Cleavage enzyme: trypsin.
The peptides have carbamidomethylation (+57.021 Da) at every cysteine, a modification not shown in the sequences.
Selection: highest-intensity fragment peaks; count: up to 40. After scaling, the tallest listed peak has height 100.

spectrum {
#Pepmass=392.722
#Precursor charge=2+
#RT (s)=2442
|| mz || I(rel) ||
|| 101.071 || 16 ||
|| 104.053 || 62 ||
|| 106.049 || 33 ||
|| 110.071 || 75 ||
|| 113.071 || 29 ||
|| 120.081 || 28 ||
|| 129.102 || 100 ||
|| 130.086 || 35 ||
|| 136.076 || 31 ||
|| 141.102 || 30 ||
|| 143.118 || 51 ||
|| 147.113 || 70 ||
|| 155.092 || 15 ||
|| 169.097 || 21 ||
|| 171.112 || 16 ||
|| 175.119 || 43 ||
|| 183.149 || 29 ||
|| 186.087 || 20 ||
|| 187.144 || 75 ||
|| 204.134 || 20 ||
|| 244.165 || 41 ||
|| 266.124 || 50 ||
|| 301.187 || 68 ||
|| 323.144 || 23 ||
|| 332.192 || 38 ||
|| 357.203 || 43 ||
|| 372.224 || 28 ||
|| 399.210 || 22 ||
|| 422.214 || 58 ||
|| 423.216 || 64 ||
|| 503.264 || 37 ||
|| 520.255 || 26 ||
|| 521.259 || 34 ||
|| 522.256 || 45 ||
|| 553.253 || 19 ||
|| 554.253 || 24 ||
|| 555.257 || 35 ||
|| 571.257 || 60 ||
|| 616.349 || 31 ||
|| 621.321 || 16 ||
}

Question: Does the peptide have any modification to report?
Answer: No modification to report.

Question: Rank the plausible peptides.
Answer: APLMAPGK
Conf.: 0.99

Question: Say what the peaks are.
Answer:
104.053  immonium M
129.102  y1-H2O
130.086  y1-NH3
141.102  a2
147.113  y1
169.097  b2
204.134  y2
301.187  y3
357.203  y7^2+
372.224  y4
503.264  y5
616.349  y6

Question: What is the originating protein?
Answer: Laminin subunit gamma-2 (Lamc2, Q61092), residues 298 to 305.

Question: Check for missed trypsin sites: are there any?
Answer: No, none.